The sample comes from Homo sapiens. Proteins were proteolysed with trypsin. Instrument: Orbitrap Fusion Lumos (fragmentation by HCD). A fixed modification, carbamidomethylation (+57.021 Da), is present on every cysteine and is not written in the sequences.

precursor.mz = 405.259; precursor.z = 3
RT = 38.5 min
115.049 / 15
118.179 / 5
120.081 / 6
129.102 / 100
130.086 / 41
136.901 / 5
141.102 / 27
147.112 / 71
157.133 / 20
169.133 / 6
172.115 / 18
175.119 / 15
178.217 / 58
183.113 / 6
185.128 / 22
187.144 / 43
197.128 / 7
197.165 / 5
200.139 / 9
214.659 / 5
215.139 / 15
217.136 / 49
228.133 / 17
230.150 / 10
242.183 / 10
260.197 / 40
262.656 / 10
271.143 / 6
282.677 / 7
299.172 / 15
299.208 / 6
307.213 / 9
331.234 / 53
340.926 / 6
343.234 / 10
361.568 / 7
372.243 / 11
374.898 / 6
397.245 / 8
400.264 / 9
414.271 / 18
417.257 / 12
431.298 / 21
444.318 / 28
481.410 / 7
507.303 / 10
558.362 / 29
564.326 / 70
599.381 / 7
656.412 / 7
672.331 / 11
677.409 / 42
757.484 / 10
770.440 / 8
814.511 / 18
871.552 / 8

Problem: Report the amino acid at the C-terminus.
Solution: Lysine, K.

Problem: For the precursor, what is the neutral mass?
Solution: It is 1212.755 Da, since (m/z − 1.00728) × 3 gives that value.

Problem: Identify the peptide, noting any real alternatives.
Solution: KTIAK(+114.04)NLALK
P(correct): 99%

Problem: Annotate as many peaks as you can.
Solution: 147.11 y(1), 260.20 y(2), 331.23 y(3), 444.32 y(4), 558.36 y(5), 230.15 b(2), 343.23 b(3), 414.27 b(4), 656.41 b(5), 129.10 y(1)-H2O, 130.09 y(1)-NH3, 397.25 b(4)-NH3, 299.17 internal-NLA

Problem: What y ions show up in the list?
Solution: y1, y2, y3, y4 and y5.

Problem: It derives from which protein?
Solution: E3 ubiquitin-protein ligase RNF213 (RNF213, Q63HN8), residues 2740 to 2749.

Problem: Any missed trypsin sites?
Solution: The sequence shows 1: after K1.

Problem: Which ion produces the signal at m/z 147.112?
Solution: The peak at m/z 147.112 is the ion y(1), which here means the last residue (K), charge 1+.